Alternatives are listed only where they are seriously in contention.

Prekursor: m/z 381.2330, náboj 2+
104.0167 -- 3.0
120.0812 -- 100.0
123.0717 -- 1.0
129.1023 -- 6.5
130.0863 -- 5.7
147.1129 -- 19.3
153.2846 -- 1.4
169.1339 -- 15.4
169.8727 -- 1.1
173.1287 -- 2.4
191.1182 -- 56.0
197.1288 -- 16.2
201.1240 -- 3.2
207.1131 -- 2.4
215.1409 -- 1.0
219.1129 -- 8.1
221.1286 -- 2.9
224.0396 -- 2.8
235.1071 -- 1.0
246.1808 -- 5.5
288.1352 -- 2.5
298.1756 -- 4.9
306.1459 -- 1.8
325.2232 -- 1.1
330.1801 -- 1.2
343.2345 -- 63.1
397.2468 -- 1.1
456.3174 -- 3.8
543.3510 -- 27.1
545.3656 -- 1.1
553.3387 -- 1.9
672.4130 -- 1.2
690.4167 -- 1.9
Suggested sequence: AFSLPVK (confidence 0.99)
Mass error: +4.1 ppm | Explained intensity: 95% | Backbone bonds with an ion: 6 of 6 | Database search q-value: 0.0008 | From protein: D-alanyl-D-alanine carboxypeptidase DacA (dacA, P08750) | Residues: 345-351 | Species: Bacillus subtilis | Observed mass: 760.451 Da | Order taken from the database: none
Assigned peaks: imm(F) at 120.08 | y1-H2O at 129.10 | y1-NH3 at 130.09 | y1 at 147.11 | PV-CO internal at 169.13 | SL-CO internal at 173.13 | a2 at 191.12 | PV internal at 197.13 | SL internal at 201.12 | FS-CO internal at 207.11 | b2 at 219.11 | FS internal at 235.11 | y2 at 246.18 | b3-H2O at 288.14 | SLP internal at 298.18 | b3 at 306.15 | y3-H2O at 325.22 | y3 at 343.23 | SLPV internal at 397.25 | y4 at 456.32 | y5 at 543.35 | y6-H2O at 672.41 | y6 at 690.42

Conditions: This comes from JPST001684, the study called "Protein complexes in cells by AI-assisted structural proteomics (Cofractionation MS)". The sample was prepared from Bacillus subtilis subsp. subtilis str. 168. Recorded for this sample: strain: 168. The peptides come from proteins digested with trypsin. MS/MS acquired on Q Exactive.